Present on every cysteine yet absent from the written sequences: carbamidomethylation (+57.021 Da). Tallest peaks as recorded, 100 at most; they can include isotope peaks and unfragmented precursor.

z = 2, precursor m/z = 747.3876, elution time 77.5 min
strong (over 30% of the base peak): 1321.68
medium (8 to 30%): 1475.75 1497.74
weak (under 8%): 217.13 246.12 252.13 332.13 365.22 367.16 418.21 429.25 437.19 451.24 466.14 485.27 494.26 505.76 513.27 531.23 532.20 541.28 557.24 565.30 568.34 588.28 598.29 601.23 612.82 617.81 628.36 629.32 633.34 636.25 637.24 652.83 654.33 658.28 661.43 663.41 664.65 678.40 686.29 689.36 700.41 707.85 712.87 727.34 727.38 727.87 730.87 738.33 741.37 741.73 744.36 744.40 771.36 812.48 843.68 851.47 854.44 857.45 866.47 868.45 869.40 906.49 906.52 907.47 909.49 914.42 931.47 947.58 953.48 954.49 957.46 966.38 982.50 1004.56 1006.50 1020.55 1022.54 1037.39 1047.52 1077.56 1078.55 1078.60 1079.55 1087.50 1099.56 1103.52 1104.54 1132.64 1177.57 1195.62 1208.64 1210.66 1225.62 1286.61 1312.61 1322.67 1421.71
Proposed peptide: ATPFGNDLLAEFAK (0.90)
Mods: none
Molecular formula: C69H104N16O21
Mass error: +3.0 ppm
Backbone bonds with an ion: 8 of 13
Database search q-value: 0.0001
Measured neutral mass: 1492.761 Da
Order taken from the database: A1-T2, D7-L9, F12-K14
Peak identities: 252.13 (b3-H2O), 365.22 (y3), 494.26 (y4), 565.30 (y5), 588.28 (b6), 612.82 (y11++), 652.83 (y12-NH3++), 906.49 (y8), 982.50 (b10-H2O), 1020.55 (y9), 1077.56 (y10), 1321.68 (y12)

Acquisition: The sample under study is from Flavobacterium johnsoniae. Proteins were digested with trypsin. Instrument = timsTOF Pro.